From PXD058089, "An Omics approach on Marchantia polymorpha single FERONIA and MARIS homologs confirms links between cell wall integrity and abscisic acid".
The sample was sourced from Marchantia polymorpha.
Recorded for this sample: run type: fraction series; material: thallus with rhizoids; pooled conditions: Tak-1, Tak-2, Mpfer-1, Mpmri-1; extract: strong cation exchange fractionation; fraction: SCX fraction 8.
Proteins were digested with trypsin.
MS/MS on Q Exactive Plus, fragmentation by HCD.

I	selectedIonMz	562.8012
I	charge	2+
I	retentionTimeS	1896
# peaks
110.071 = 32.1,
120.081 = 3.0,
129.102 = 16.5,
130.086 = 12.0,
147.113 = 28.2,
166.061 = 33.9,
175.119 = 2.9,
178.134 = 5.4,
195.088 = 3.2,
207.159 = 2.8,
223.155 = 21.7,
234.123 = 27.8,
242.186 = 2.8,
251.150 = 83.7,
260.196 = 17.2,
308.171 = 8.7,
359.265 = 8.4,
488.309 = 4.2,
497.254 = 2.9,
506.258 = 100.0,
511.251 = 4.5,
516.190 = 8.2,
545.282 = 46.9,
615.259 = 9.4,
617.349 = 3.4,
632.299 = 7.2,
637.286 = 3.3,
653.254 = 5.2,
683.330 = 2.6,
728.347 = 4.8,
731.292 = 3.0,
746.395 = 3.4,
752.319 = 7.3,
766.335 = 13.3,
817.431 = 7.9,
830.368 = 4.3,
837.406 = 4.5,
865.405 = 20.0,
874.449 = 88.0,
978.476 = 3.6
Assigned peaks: 147.11: y1 +K, 260.20: y2 +L, 359.27: y3 +V, 488.31: y4 +E, 617.35: y5 +E, 746.40: y6 +E, 817.43: y7 +A, 874.45: y8 +G, 506.26: y9++ +H, 251.15: b2 +LH, 308.17: b3 +G, 766.34: b7, 865.41: b8 +V, 129.10: y1-H2O, 130.09: y1-NH3, 242.19: y2-H2O, 497.25: y9-H2O++, 223.16: a2, 837.41: a8, 195.09: int HG, 110.07: Imm-H
Assignment: LHGAEEEVLK [near certain]
Modifications: none
Molecular formula: C49H81N13O17
Calculated mass: 1123.5873 Da
Error: +0.5 ppm
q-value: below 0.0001
Observed mass: 1123.588 Da